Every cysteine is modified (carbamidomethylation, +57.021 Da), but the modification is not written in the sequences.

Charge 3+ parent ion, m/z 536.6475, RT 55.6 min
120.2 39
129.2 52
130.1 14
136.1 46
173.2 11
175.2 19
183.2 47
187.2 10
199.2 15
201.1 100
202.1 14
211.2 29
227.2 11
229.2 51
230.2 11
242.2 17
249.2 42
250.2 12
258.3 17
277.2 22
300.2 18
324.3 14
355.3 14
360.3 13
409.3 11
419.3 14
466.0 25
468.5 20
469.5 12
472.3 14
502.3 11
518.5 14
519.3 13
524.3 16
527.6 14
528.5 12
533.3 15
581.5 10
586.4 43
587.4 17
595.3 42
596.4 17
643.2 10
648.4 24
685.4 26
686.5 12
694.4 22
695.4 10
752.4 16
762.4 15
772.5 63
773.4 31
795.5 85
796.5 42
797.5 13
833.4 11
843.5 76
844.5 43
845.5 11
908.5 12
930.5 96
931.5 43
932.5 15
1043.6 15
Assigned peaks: y1 +R (175.2), y3 +PF (419.3), y4 +N (533.3), y5 +D (648.4), y6 +N (762.4), y7 +A (833.4), y8 +P (930.5), y8++ (466.0), y9 +I (1043.6), y10++ +K (586.4), y11++ +I (643.2), b2 +PL (211.2), b3 +I (324.3), b11++ (595.3), a2 (183.2), immonium F (120.2), y8 13C (931.5)
Best match: PLIIKIPANDNPFR (confident)
Modifications: none; Formula: C75H122N20O19; Bonds covered: 11 of 13; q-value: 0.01; Observed mass: 1606.921 Da; Cleavage: one end was not made by the enzyme; Order not shown by the fragments: P1-L2, P12-F13

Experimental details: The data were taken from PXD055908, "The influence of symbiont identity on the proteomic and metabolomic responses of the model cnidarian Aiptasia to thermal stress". The sample originates from Exaiptasia diaphana. The study asks how the identity of the dinoflagellate symbiont (native Breviolum minutum versus non-native Symbiodinium microadriaticum or Durusdinium trenchii) shapes the host proteome and metabolome response of the anemone Aiptasia to heat stress. Inoculated anemones were kept at control temperature or ramped to 32 °C, with 5 replicate jars per symbiont and temperature, and the host fraction was analysed. Host fraction separated from symbionts by centrifugation, freeze-dried; proteins from metabolite-extraction pellet by filter-aided prep (SDC, reduction, alkylation, trypsin), C18 desalting; nanoLC C18 gradient, Orbitrap Fusion Lumos DDA top-20 HCD, ion-trap MS2. The sample: material: host tissue fraction (symbionts removed). Peptides were produced with trypsin as the protease. Spectra from Orbitrap Fusion Lumos, fragmentation method HCD. Fragment tolerance: 0.5 m/z.